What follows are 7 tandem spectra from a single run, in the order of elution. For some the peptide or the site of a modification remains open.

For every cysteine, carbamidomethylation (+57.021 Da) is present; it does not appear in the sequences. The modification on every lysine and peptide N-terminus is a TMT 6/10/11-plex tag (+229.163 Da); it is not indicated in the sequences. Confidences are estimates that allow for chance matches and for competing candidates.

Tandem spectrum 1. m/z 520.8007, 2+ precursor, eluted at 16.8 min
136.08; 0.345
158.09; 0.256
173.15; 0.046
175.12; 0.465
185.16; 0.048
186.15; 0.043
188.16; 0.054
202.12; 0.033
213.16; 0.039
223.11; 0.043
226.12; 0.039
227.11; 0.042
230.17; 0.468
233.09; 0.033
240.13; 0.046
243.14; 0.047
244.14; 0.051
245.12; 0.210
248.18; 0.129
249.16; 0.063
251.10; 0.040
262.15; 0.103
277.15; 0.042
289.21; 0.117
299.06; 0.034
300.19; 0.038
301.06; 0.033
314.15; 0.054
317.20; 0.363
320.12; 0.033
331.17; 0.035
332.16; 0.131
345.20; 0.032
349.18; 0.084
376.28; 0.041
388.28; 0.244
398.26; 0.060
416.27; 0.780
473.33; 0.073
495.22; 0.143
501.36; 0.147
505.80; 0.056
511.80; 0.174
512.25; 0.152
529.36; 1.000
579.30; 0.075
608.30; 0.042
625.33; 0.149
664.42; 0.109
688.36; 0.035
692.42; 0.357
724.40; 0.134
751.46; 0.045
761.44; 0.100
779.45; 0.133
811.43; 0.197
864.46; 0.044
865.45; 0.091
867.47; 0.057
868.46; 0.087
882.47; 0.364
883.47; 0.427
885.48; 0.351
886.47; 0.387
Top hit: SVIYSSR
Confidence in the match: 0.99
Marked peaks:
| m/z | ion |
|---|---|
| 529.36 | b3 |
| 416.27 | b2 |
| 230.17 | tag ion |
| 175.12 | y1 |
| 317.20 | b1 |
| 692.42 | b4 |
| 136.08 | imm. Y |
| 158.09 | y1-NH3 |
| 388.28 | a2 |
| 245.12 | y2-NH3 |
| 511.80 | prec-H2O^2 |
| 512.25 | y4 |
| 625.33 | y5 |
| 501.36 | a3 |
| 495.22 | y4-NH3 |
| 724.40 | y6 |
| 779.45 | b5 |
| 332.16 | y3-NH3 |
| 289.21 | a1 |
| 664.42 | a4 |
| 262.15 | y2 |
| 761.44 | b5-H2O |
| 349.18 | y3 |
| 249.16 | int. IY-CO |
| 398.26 | b2-H2O |
| 244.14 | y2-H2O |
| 185.16 | int. VI-CO |
| 751.46 | a5 |
| 223.11 | int. YS-CO |
| 608.30 | y5-NH3 |
| 277.15 | int. IY |
| 251.10 | int. YS |
| 213.16 | int. VI |
| 331.17 | y3-H2O |
| 233.09 | int. YS-H2O |

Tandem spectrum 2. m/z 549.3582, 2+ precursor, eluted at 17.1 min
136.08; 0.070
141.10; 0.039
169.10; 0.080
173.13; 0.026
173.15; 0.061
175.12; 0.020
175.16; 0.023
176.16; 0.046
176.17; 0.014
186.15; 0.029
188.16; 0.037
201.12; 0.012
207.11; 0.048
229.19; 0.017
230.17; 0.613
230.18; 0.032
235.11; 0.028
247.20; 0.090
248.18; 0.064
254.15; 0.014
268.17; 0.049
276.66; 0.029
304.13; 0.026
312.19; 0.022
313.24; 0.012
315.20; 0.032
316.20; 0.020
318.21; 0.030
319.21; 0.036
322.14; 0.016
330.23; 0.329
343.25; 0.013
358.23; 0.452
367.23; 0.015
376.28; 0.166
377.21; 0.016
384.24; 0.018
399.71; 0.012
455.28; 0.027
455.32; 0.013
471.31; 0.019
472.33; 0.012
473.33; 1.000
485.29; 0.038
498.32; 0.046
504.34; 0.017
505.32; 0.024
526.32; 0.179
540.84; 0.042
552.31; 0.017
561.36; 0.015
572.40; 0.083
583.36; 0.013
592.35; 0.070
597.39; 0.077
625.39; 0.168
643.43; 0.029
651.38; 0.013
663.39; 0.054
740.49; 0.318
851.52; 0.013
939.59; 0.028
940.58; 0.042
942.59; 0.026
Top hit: AGLGPPK
Confidence in the match: 0.65
Other contenders: anything else [0.35]
Marked peaks:
| m/z | ion |
|---|---|
| 473.33 | y2 |
| 230.17 | tag ion |
| 358.23 | b2 |
| 330.23 | a2 |
| 740.49 | y5 |
| 625.39 | b5 |
| 376.28 | y1 |
| 597.39 | a5 |
| 268.17 | int. LGP |
| 540.84 | prec-NH3^2 |
| 471.31 | b3 |
| 455.32 | y2-H2O |

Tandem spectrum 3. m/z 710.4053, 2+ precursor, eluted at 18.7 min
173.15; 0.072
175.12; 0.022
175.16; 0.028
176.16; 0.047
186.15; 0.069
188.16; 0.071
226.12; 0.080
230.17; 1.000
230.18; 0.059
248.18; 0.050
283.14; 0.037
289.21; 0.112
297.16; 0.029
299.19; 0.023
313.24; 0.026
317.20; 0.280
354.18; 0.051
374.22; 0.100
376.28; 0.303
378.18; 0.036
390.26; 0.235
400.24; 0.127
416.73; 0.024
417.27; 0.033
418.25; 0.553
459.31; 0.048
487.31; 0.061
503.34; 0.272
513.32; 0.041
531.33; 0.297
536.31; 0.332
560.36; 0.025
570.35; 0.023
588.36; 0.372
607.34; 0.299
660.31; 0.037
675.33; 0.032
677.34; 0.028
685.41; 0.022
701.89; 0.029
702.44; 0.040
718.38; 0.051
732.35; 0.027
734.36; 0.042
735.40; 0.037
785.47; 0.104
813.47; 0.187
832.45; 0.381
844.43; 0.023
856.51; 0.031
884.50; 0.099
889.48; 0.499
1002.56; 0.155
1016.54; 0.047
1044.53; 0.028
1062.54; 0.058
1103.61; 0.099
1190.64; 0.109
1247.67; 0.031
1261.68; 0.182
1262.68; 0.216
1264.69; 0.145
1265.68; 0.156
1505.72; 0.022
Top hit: STLGPQACK
Confidence in the match: 0.99
Marked peaks:
| m/z | ion |
|---|---|
| 230.17 | tag ion |
| 418.25 | b2 |
| 889.48 | y6 |
| 832.45 | y5 |
| 588.36 | b4 |
| 536.31 | y2 |
| 376.28 | y1 |
| 607.34 | y3 |
| 531.33 | b3 |
| 317.20 | b1 |
| 503.34 | a3 |
| 390.26 | a2 |
| 813.47 | b6 |
| 1002.56 | y7 |
| 400.24 | b2-H2O |
| 289.21 | a1 |
| 785.47 | a6 |
| 1103.61 | y8 |
| 884.50 | b7 |
| 226.12 | int. PQ |
| 718.38 | y4-NH3 |
| 354.18 | int. GPQA |
| 1016.54 | a8 |
| 513.32 | b3-H2O |
| 283.14 | int. GPQ |
| 735.40 | y4 |
| 856.51 | a7 |
| 297.16 | int. PQA |
| 701.89 | prec-NH3^2 |
| 1044.53 | b8 |
| 560.36 | a4 |
| 416.73 | y5^2 |
| 570.35 | b4-H2O |
| 685.41 | b5 |

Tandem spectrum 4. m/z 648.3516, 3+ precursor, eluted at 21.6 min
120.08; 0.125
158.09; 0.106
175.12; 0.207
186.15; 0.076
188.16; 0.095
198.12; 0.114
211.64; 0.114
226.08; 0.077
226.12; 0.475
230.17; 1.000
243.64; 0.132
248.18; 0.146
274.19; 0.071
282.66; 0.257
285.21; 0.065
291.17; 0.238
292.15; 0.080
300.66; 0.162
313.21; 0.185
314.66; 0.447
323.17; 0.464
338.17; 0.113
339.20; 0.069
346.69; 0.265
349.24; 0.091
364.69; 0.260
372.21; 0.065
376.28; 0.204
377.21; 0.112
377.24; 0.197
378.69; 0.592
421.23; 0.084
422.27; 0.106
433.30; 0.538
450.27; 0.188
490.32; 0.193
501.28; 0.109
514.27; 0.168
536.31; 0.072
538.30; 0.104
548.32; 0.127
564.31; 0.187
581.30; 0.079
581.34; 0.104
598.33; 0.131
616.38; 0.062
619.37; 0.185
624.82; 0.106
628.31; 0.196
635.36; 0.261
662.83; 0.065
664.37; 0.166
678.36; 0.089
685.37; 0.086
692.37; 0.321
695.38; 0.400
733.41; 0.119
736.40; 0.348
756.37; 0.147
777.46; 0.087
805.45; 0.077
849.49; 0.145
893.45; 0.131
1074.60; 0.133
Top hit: M[Oxidation]HNQIPQITSDGK
Confidence in the match: 0.99
Marked peaks:
| m/z | ion |
|---|---|
| 230.17 | tag ion |
| 378.69 | b4^2 |
| 433.30 | y2 |
| 314.66 | b3^2 |
| 736.40 | y5 |
| 692.37 | b4-CH4SO |
| 635.36 | y4 |
| 376.28 | y1 |
| 628.31 | b3 |
| 450.27 | b2-CH4SO |
| 564.31 | b3-CH4SO |
| 514.27 | b2 |
| 756.37 | b4 |
| 849.49 | y6 |
| 1074.60 | y8 |
| 548.32 | y3 |
| 377.21 | b1 |
| 805.45 | b5-CH4SO |
| 339.20 | int. QIP |

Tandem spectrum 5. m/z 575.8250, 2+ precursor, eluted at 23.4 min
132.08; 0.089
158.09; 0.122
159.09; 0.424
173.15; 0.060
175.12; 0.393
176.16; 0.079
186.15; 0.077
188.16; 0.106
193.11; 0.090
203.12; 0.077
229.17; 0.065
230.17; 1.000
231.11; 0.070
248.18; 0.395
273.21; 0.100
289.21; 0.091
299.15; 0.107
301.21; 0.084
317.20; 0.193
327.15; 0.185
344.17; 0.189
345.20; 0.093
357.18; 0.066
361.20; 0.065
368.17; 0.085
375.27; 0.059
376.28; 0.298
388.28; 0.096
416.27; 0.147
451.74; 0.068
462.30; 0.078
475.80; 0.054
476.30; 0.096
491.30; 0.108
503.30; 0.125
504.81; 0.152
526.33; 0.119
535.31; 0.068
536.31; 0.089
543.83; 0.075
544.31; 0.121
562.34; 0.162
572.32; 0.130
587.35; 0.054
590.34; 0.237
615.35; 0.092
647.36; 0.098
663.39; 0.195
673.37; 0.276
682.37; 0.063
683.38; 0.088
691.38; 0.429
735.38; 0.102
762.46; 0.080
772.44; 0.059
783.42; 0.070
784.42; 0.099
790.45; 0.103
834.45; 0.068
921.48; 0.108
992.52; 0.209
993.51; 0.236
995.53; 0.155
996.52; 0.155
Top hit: SVSSTVWR
Confidence in the match: 0.99
Marked peaks:
| m/z | ion |
|---|---|
| 230.17 | tag ion |
| 691.38 | b5 |
| 159.09 | imm. W |
| 175.12 | y1 |
| 673.37 | b5-H2O |
| 590.34 | b4 |
| 663.39 | a5 |
| 317.20 | b1 |
| 344.17 | y2-NH3 |
| 562.34 | a4 |
| 416.27 | b2 |
| 572.32 | b4-H2O |
| 503.30 | b3 |
| 158.09 | y1-NH3 |
| 790.45 | b6 |
| 735.38 | y6 |
| 388.28 | a2 |
| 289.21 | a1 |
| 762.46 | a6 |
| 834.45 | y7 |
| 361.20 | y2 |
| 772.44 | b6-H2O |

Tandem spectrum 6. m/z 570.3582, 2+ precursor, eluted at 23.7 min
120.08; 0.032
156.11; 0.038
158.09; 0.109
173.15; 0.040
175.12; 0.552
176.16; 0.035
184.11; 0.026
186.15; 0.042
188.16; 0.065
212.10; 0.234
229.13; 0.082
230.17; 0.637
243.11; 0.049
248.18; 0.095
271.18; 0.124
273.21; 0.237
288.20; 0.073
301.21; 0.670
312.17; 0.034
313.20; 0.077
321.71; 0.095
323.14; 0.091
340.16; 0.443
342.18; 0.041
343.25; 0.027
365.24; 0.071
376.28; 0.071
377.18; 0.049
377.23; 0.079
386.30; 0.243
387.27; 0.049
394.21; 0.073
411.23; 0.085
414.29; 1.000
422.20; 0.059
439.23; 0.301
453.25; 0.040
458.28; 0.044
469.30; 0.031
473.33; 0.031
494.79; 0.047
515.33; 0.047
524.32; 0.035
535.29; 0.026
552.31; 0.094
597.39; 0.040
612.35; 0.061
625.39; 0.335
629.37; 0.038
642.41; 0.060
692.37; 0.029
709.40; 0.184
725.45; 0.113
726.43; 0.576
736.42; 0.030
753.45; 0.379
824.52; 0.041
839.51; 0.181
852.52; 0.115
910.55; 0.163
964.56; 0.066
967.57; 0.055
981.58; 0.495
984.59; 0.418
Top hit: AIPNQVIR
Confidence in the match: 0.99
Marked peaks:
| m/z | ion |
|---|---|
| 414.29 | b2 |
| 301.21 | b1 |
| 230.17 | tag ion |
| 726.43 | y6 |
| 175.12 | y1 |
| 340.16 | int. PNQ |
| 753.45 | b5 |
| 625.39 | b4 |
| 439.23 | int. PNQV |
| 386.30 | a2 |
| 273.21 | a1 |
| 212.10 | int. PN |
| 709.40 | y6-NH3 |
| 839.51 | y7 |
| 271.18 | y2-NH3 |
| 852.52 | b6 |
| 725.45 | a5 |
| 158.09 | y1-NH3 |
| 552.31 | int. PNQVI |
| 288.20 | y2 |
| 612.35 | y5-NH3 |
| 243.11 | int. NQ |
| 387.27 | y3 |
| 515.33 | y4 |
| 824.52 | a6 |
| 342.18 | int. NQV |
| 597.39 | a4 |
| 453.25 | int. IPNQ |
| 629.37 | y5 |
| 736.42 | b5-NH3 |
| 184.11 | int. PN-CO |

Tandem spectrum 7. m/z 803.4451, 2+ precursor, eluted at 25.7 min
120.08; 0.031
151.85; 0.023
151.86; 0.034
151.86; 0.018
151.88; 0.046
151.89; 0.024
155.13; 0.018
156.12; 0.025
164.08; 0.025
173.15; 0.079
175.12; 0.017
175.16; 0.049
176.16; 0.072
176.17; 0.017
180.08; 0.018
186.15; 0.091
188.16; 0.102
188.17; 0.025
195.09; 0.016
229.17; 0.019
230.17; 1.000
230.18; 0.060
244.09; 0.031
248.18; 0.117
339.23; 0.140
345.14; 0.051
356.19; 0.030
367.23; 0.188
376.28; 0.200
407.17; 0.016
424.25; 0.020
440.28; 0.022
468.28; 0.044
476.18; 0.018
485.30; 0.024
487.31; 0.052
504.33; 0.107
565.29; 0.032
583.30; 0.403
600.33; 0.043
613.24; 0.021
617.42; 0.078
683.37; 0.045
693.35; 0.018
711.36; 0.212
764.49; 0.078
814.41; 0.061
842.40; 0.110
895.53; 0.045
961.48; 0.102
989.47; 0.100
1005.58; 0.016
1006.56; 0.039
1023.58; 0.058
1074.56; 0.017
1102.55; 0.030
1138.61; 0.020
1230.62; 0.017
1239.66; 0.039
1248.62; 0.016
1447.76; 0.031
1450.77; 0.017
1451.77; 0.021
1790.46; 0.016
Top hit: HTDQMFLQK
Confidence in the match: 0.99
Marked peaks:
| m/z | ion |
|---|---|
| 230.17 | tag ion |
| 583.30 | b3 |
| 711.36 | b4 |
| 376.28 | y1 |
| 367.23 | b1 |
| 339.23 | a1 |
| 842.40 | b5 |
| 504.33 | y2 |
| 961.48 | a6 |
| 989.47 | b6 |
| 617.42 | y3 |
| 764.49 | y4 |
| 814.41 | a5 |
| 1023.58 | y6 |
| 487.31 | y2-NH3 |
| 345.14 | int. TDQ |
| 683.37 | a4 |
| 895.53 | y5 |
| 468.28 | b2 |
| 1006.56 | y6-NH3 |
| 1239.66 | y8 |
| 565.29 | b3-H2O |
| 120.08 | imm. F |
| 244.09 | int. DQ |
| 1102.55 | b7 |
| 356.19 | b4^2 |
| 440.28 | a2 |
| 1138.61 | y7 |
| 693.35 | b4-H2O |
| 476.18 | int. TDQM |
| 1074.56 | a7 |
| 1230.62 | b8 |
| 407.17 | int. QMF |

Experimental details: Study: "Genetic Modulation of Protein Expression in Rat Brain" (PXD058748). The origin of the sample is Rattus norvegicus. Sample conditions: material: whole brain. Proteins were cut into peptides with trypsin. Run on Orbitrap Fusion, fragmented with HCD.